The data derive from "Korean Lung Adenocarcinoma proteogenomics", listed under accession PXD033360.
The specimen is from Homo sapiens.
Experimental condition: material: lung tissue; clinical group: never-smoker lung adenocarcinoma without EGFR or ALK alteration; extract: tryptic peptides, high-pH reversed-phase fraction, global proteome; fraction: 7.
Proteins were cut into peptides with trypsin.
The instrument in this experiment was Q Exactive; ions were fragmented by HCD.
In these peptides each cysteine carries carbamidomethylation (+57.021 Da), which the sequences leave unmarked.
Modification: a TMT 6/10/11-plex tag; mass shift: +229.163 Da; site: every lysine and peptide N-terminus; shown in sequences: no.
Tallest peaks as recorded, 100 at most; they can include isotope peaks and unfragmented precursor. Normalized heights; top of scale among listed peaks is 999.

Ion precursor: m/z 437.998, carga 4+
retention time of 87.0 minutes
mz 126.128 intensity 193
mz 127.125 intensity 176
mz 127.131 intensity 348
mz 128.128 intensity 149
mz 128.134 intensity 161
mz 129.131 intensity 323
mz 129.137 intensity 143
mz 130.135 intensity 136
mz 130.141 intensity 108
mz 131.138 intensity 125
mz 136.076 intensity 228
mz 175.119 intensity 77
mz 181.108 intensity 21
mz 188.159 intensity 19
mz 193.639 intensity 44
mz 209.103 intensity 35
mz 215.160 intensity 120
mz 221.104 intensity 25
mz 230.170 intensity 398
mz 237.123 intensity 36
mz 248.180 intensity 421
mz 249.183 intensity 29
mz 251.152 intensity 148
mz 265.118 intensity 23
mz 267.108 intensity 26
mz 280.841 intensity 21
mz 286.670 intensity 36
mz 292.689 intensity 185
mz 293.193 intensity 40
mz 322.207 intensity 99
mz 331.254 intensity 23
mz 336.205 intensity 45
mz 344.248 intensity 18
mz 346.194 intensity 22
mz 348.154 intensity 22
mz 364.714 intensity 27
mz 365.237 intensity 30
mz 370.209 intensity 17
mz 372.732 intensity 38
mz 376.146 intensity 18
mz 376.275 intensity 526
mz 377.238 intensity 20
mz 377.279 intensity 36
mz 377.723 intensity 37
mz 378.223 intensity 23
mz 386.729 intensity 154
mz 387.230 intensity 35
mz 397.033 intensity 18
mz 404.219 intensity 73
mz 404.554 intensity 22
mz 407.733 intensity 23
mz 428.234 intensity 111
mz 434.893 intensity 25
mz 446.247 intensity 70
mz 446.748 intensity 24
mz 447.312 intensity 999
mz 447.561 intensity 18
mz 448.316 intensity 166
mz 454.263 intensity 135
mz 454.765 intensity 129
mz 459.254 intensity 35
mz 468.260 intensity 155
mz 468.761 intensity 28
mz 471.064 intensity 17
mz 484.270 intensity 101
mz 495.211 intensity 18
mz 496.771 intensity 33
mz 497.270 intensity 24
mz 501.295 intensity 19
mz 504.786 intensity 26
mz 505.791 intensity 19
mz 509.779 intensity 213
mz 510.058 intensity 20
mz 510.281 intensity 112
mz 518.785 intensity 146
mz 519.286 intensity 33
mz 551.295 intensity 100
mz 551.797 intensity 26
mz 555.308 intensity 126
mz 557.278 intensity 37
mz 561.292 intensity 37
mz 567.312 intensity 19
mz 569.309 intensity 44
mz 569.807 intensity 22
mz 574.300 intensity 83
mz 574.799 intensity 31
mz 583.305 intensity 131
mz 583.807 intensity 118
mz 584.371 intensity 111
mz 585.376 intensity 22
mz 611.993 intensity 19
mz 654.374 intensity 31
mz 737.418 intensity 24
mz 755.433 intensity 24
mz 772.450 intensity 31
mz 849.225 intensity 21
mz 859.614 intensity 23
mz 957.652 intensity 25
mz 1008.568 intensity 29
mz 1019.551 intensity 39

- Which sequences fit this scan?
  RDAVTYTEHAK, very high, 99%

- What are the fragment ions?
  {"376.275": "y(1)", "447.312": "y(2)", "584.371": "y(3)", "292.689": "y(3)++", "407.733": "y(5)++", "193.639": "b(1)++", "501.295": "b(2)", "251.152": "b(2)++", "286.670": "b(3)++", "336.205": "b(4)++", "772.450": "b(5)", "386.729": "b(5)++", "468.260": "b(6)++", "518.785": "b(7)++", "583.305": "b(8)++", "434.893": "b(9)+++", "484.270": "b(2)-NH3", "555.308": "b(3)-NH3", "654.374": "b(4)-NH3", "377.723": "b(5)-H2O++", "459.254": "b(6)-H2O++", "509.779": "b(7)-H2O++", "574.300": "b(8)-H2O++", "181.108": "internal HA-CO", "209.103": "internal HA", "237.123": "internal TY-CO", "265.118": "internal TY", "267.108": "internal EH", "495.211": "internal TYTE", "136.076": "immonium Y", "230.170": "tag ion", "126.128": "reporter", "127.125": "reporter", "127.131": "reporter", "128.128": "reporter", "128.134": "reporter", "129.131": "reporter", "129.137": "reporter", "130.135": "reporter", "130.141": "reporter", "131.138": "reporter", "293.193": "y(3)++ 13C", "377.279": "y(1) 13C", "378.223": "b(5)-H2O++ 13C", "387.230": "b(5)++ 13C", "448.316": "y(2) 13C", "468.761": "b(6)++ 13C", "510.281": "b(7)-H2O++ 13C", "519.286": "b(7)++ 13C", "574.799": "b(8)-H2O++ 13C", "583.807": "b(8)++ 13C", "585.376": "y(3) 13C"}

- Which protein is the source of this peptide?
  Histone H4 (H4C1, P62805), residues 68 to 78.

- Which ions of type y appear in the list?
  y1, y2, y3 and y5.

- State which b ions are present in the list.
  b1, b2, b3, b4, b5, b6, b7, b8 and b9.

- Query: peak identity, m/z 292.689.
  For m/z 292.689, the assignment is y(3)++: the last 3 residues (HAK), charge 2+.